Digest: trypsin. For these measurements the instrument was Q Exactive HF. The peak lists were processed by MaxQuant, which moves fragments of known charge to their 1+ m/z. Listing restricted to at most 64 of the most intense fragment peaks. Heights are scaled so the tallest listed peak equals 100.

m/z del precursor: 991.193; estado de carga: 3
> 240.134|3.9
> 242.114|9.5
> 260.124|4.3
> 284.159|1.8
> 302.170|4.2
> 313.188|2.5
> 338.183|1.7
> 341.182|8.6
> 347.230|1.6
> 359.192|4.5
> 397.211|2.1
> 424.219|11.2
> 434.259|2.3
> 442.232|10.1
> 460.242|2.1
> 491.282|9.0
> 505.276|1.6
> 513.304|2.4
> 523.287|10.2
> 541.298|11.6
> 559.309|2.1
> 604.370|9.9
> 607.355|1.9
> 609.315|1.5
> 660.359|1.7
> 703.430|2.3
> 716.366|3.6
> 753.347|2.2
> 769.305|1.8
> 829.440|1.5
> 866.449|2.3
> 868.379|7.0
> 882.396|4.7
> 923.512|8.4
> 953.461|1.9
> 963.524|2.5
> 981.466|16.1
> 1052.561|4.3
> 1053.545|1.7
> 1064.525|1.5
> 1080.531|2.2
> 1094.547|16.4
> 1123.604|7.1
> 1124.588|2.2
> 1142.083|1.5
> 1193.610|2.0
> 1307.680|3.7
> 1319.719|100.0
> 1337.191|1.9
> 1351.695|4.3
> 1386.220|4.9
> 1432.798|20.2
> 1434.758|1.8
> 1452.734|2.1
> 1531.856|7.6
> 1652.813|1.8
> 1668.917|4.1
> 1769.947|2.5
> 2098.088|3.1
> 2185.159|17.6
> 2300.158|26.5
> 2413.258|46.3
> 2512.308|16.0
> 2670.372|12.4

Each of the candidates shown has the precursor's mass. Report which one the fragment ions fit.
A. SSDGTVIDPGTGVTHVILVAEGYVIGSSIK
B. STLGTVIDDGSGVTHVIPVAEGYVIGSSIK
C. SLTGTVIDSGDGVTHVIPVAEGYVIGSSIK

Option C, SLTGTVIDSGDGVTHVIPVAEGYVIGSSIK. b and y ions matched to peaks: 9 for A, 25 for B and 27 for C.

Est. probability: 0.99
Marked peaks:
| m/z | ion |
|---|---|
| 242.114 | TGT-H2O internal |
| 260.124 | TGT internal |
| 284.159 | b3-H2O |
| 302.170 | b3 |
| 338.183 | VTH internal |
| 341.182 | b4-H2O |
| 347.230 | y3 |
| 359.192 | b4 |
| 434.259 | y4 |
| 442.232 | b5-H2O |
| 460.242 | b5 |
| 491.282 | y5 |
| 541.298 | b6-H2O |
| 559.309 | b6 |
| 604.370 | y6 |
| 660.359 | y13^2 |
| 703.430 | y7 |
| 866.449 | b18-H2O^2 |
| 923.512 | y9 |
| 963.524 | y19^2 |
| 1052.561 | y10 |
| 1053.545 | b22^2 |
| 1123.604 | y11 |
| 1142.083 | y23-NH3^2 |
| 1319.719 | y13 |
| 1386.220 | y28^2 |
| 1432.798 | y14 |
| 1531.856 | y15 |
| 1668.917 | y16 |
| 1769.947 | y17 |
| 2098.088 | y21 |
| 2185.159 | y22 |
| 2300.158 | y23 |
| 2413.258 | y24 |
| 2512.308 | y25 |
| 2670.372 | y27 |